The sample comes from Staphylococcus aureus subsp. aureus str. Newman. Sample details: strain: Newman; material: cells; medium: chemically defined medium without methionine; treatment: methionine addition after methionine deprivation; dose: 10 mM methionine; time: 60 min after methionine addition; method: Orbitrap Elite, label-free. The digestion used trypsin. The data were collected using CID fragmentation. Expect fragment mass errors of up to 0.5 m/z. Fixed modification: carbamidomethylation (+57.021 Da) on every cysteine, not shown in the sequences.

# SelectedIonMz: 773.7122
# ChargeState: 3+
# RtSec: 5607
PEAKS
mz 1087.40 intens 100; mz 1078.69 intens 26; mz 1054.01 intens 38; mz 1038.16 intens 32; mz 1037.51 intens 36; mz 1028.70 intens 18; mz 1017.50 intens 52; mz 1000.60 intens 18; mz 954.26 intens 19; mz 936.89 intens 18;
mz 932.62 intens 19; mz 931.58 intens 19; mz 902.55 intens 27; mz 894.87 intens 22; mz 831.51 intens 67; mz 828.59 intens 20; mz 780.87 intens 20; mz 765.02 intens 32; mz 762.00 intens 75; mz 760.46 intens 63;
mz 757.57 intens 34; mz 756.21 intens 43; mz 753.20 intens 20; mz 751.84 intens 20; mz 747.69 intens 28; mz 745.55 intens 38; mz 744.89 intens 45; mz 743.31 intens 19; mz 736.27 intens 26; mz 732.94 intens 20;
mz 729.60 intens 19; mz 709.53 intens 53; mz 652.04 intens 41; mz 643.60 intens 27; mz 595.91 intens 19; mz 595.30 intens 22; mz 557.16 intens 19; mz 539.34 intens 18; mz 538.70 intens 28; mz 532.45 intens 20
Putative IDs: {"TM[Oxidation]EDRLANEILDAANNTGGAVK": 0.90}
Modified residues: oxidation on M2
Formula: C94H159N29O37S
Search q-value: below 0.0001
Fragment matches: 532.45 -> y6; 760.46 -> y8 +NN; 831.51 -> y9 +A; 902.55 -> y10 +A; 1017.50 -> y11 +D; 538.70 -> b9++; 595.30 -> b10++ +I; 652.04 -> b11++ +L; 709.53 -> b12++ +D; 744.89 -> b13++ +A; 1037.51 -> b20++; 1087.40 -> b21++ +V; 828.59 -> b15-H2O++; 1028.70 -> b20-H2O++